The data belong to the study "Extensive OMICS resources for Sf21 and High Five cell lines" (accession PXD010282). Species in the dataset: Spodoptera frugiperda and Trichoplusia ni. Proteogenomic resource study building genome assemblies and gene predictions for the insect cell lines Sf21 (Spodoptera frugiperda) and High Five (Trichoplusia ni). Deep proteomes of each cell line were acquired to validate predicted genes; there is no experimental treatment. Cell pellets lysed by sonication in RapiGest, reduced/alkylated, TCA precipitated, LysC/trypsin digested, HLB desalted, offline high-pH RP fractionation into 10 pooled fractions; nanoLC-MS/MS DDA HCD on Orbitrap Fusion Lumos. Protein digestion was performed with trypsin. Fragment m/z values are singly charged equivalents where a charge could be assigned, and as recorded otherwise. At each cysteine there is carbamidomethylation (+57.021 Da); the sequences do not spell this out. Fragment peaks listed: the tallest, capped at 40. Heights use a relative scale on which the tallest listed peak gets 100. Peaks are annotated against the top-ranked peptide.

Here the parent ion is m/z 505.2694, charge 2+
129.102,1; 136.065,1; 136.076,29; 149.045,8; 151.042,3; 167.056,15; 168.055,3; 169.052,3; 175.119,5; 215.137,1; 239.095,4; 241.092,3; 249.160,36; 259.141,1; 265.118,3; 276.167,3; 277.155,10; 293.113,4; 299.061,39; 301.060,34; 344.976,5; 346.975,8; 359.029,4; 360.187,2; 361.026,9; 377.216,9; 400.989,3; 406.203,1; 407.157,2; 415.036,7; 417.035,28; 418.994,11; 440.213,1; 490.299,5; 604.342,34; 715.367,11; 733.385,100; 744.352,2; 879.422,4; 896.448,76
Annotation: 175.119 y1 +R, 276.167 y2 +T, 377.216 y3 +T, 490.299 y4 +L, 604.342 y5 +N, 733.385 y6 +E, 896.448 y7 +Y, 277.155 b2 +IY, 360.187 y3-NH3, 879.422 y7-NH3, 440.213 y7-NH3++, 249.160 a2, 215.137 internal LT, 265.118 internal YE-CO, 293.113 internal YE, 407.157 internal YEN, 136.076 immonium Y
Assignment: IYENLTTR (99%)
Modified residues: none
Monoisotopic mass: 1008.5240 Da
Mass error: +0.2 ppm
Bond coverage: 7 of 7
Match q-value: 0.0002
Stretches of unproven order: none